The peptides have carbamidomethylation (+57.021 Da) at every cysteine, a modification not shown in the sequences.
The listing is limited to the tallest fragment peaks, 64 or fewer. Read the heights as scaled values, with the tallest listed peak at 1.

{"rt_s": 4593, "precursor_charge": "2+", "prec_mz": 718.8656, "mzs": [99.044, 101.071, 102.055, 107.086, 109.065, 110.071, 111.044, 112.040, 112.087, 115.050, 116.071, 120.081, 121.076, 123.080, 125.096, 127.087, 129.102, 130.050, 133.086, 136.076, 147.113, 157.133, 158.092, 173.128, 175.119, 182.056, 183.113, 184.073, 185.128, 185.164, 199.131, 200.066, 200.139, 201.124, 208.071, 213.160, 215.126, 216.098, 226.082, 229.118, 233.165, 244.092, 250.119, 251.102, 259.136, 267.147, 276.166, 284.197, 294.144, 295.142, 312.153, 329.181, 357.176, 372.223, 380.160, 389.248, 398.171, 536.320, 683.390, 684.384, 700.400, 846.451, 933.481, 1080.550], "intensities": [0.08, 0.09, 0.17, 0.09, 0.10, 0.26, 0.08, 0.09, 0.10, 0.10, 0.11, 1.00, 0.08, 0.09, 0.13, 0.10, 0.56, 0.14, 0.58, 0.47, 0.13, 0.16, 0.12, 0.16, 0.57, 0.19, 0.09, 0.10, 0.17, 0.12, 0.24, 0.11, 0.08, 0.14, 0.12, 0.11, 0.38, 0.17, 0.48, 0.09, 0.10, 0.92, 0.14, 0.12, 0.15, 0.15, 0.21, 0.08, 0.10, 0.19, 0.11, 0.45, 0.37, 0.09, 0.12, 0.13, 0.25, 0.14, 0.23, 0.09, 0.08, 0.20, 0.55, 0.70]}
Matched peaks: 175.119: y1 +R; 276.166: y2 +T; 389.248: y3 +L; 536.320: y4 +F; 683.390: y5 +F; 846.451: y6 +Y; 933.481: y7 +S; 1080.550: y8 +F; 130.050: b1 +(fo)-T; 244.092: b2 +N; 357.176: b3 +I; 158.092: y1-NH3; 259.136: y2-NH3; 372.223: y3-NH3; 226.082: b2-H2O; 102.055: a1; 216.098: a2; 329.181: a3; 251.102: internal-SY; 267.147: internal-FF-CO; 295.142: internal-FF; 380.160: internal-FSY-H2O; 398.171: internal-FSY; 112.087: immonium R-NH3; 120.081: immonium F; 136.076: immonium Y
Interpretation: (fo)-TNIFSYFFLTR (prob. 90%)
Chemical formula: C70H97N15O18 | Theoretical neutral mass: 1435.7136 Da | Precursor mass error: +2.1 ppm | Explained intensity: 59% | Cleavages seen: 10 of 10 | Observed mass: 1435.717 Da | Residues whose order the peaks leave open: none

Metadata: The proteins were cleaved with trypsin. Note that fragmentation was by HCD.